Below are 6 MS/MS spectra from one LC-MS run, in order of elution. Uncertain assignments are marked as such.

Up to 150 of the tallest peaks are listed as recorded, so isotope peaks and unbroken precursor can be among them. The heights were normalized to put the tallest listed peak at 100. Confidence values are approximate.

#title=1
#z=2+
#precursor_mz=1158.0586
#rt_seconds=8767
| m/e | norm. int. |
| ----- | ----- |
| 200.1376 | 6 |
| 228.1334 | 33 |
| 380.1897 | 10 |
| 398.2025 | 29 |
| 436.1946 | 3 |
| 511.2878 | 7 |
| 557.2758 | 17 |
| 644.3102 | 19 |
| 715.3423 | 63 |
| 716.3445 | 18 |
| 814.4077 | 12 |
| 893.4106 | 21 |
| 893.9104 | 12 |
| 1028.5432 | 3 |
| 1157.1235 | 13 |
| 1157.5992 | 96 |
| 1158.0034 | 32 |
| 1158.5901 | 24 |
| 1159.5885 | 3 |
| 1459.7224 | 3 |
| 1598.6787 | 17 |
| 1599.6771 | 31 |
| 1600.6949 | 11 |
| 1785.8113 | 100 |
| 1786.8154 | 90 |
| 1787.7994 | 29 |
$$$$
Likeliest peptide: NLSTLPNDNADMTLVASGPNGGR via the M+1 peak
Chance of being right: 90%
Annotation: 1785.8113 y18, 1786.8154 y18 M+1, 715.3423 y8, 228.1334 b2, 398.2025 b4-H2O, 893.4106 y18++, 644.3102 y7, 716.3445 y8 M+1, 557.2758 y6, 814.4077 y9, 893.9104 y18++ M+1, 511.2878 b5-H2O, 200.1376 a2, 1028.5432 y11

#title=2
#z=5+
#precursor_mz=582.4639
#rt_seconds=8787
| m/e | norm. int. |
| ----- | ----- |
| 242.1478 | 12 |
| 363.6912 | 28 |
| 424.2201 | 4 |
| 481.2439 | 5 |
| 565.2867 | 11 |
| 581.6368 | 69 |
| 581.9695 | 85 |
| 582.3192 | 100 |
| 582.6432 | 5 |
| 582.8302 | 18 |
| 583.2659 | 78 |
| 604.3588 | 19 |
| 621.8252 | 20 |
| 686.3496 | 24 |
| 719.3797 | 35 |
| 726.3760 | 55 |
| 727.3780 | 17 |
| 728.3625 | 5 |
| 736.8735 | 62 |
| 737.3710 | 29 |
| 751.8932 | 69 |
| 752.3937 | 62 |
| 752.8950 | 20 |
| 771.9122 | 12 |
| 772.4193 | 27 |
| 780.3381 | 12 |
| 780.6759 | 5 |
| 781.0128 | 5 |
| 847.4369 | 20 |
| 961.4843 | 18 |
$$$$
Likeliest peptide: AGFVGHPMQMEHMGFGTMNGADGRPFK via the M+1 peak
Chance of being right: 60%
Annotation: 719.3797 y6, 772.4193 y7-H2O, 847.4369 y8, 604.3588 y5, 961.4843 y9, 780.3381 y21+++, 481.2439 y9++, 781.0128 y21+++ M+2, 780.6759 y21+++ M+1, 424.2201 y8++

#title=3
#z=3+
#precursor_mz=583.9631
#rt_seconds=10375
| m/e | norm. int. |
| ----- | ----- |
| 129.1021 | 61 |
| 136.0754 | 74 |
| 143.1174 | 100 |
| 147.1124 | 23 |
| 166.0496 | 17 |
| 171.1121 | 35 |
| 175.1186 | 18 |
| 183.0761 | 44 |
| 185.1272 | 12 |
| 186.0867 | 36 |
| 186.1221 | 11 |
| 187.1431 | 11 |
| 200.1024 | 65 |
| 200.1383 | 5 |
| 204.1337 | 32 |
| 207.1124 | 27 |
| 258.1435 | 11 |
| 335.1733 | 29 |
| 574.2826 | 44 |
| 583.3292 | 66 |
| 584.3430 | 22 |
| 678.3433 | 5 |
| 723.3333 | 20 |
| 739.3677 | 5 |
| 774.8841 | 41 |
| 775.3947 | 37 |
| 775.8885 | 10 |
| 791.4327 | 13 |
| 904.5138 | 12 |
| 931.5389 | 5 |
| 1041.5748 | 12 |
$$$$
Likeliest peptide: AQASDYAHLLTLEMGK via the M+2 peak
Chance of being right: 99%
Annotation: 136.0754 imm. Y, 200.1024 b2, 129.1021 y1-H2O, 183.0761 b2-NH3, 774.8841 y14++, 204.1337 y2, 335.1733 y3, 147.1124 y1, 791.4327 y7, 904.5138 y8, 1041.5748 y9, 186.1221 y2-H2O, 739.3677 y13++, 678.3433 y6

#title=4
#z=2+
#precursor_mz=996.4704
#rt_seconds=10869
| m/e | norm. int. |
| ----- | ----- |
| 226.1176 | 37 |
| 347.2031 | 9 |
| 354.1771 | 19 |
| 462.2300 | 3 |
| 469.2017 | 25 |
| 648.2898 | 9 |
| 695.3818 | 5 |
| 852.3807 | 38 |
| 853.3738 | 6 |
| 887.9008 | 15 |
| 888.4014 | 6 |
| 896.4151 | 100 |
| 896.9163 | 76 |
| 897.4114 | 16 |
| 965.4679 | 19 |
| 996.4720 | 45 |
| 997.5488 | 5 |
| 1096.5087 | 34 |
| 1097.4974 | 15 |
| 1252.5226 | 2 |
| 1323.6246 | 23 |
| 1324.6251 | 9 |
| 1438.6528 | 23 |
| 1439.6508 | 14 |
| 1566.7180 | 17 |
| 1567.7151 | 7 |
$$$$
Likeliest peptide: SLPQQDGAVMLGFADDATR
Chance of being right: 80%
Runners-up: SLPQQDGGIMLGFADDATR (prob. 10%)
Annotation for the first candidate: 896.4151 y17++, 896.9163 y17++ M+1, 996.4720 parent++, 852.3807 y8, 226.1176 int PQ, 1096.5087 y10, 469.2017 int PQQD, 1323.6246 y13, 1438.6528 y14, 354.1771 int PQQ, 965.4679 y9, 1566.7180 y15, 897.4114 y17++ M+2, 887.9008 y17-NH3++, 1439.6508 y14 M+1, 1324.6251 y13 M+1, 648.2898 y6, 347.2031 y3, 1567.7151 y15 M+1, 888.4014 y17-NH3++ M+1, 462.2300 y4

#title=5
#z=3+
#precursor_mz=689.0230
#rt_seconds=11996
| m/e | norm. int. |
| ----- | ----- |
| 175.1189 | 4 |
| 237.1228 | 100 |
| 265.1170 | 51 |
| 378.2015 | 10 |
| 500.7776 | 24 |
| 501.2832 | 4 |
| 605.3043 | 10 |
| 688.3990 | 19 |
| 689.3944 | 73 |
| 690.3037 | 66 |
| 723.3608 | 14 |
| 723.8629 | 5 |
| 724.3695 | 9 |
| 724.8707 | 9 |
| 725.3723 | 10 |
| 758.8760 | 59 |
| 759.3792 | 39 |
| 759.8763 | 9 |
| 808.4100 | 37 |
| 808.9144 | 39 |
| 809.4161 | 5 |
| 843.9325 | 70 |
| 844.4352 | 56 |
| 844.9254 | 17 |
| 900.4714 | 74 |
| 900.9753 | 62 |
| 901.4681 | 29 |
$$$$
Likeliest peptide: TYLAVAC(cam)AVDALEREQVR via the M+1 peak
Chance of being right: 90%
Annotation: 237.1228 a2, 900.4714 y16++, 843.9325 y15++, 900.9753 y16++ M+1, 758.8760 y13++, 844.4352 y15++ M+1, 265.1170 b2, 808.9144 y14++ M+1, 759.3792 y13++ M+1, 808.4100 y14++, 500.7776 y8++, 723.3608 y12++, 378.2015 b3, 759.8763 y13++ M+2, 809.4161 y14++ M+2, 723.8629 y12++ M+1, 175.1189 y1, 501.2832 y8++ M+1

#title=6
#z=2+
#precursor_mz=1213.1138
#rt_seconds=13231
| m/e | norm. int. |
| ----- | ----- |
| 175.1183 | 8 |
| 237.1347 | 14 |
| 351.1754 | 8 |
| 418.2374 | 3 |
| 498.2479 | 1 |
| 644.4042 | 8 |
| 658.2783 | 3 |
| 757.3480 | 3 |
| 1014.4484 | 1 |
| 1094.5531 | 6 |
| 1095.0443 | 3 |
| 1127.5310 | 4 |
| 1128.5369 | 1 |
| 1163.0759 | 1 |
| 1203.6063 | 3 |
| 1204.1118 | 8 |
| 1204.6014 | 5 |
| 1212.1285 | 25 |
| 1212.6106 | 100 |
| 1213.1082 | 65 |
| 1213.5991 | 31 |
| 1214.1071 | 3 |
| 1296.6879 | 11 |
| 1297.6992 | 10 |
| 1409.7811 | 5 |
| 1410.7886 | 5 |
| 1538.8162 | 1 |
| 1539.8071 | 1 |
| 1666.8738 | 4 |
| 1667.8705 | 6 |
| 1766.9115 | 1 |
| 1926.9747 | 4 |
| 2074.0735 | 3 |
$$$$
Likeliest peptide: VHNFC(cam)VQELGGFYLDIIKDR via the M+2 peak
Chance of being right: 99%
Annotation: 237.1347 b2, 1296.6879 y11, 1297.6992 y11 M+1, 351.1754 b3, 1204.1118 parent-NH3++ M+1, 644.4042 y5, 175.1183 y1, 1667.8705 y14 M+1, 1409.7811 y12, 1410.7886 y12 M+1, 1127.5310 b9, 1666.8738 y14, 757.3480 b6, 418.2374 y3, 658.2783 b5, 1203.6063 parent-NH3++, 1014.4484 b8, 498.2479 b4, 1128.5369 b9 M+1, 1538.8162 y13, 1539.8071 y13 M+1

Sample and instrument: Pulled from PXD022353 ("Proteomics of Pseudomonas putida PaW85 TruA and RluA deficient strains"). Material from Pseudomonas putida KT2440 was analysed. Digestion of the proteins employed trypsin. Note that the instrument was LTQ Orbitrap XL.